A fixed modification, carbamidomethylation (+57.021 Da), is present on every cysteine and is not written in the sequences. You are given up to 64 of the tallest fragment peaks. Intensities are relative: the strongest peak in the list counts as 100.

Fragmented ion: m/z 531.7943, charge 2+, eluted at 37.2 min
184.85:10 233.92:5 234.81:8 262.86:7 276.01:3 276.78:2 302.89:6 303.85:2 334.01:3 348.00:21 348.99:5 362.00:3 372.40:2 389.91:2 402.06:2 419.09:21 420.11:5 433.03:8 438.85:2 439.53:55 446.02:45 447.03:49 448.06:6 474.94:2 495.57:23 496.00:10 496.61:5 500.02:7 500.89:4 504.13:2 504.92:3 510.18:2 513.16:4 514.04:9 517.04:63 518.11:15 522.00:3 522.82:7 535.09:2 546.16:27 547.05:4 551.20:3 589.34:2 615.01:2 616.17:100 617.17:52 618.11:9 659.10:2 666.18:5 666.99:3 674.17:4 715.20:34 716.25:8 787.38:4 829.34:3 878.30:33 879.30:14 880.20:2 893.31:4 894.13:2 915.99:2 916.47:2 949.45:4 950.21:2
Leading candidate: LAYVVAPDSK
Confidence: 0.99
PTMs: none | Molecular formula: C49H79N11O15 | Mass error: -1.6 ppm | Cleavages seen: 7 of 9 | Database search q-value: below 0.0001 | Residues the ladder does not order: P7-D8, S9-K10
Ion assignments: {"184.85": "b(2)", "233.92": "y(2)", "348.00": "b(3)", "419.09": "a(4)", "439.53": "y(8)^2", "446.02": "y(4)", "447.03": "b(4)", "448.06": "b(4) iso1", "500.02": "y(5)-NH3", "517.04": "y(5)", "518.11": "y(5) iso1", "546.16": "b(5)", "547.05": "b(5) iso1", "616.17": "y(6)", "715.20": "y(7)", "716.25": "y(7) iso1", "829.34": "b(8)", "878.30": "y(8)", "879.30": "y(8) iso1", "949.45": "y(9)"}

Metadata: Sample from Rhizobium cf. leguminosarum. The sample: material: whole cell lysate; treatment: sulfoquinovose. Digestion enzyme: trypsin. The spectra come from LTQ Orbitrap Elite, and fragmentation was by CID. Low-resolution MS/MS; allow 0.5 m/z on fragment masses.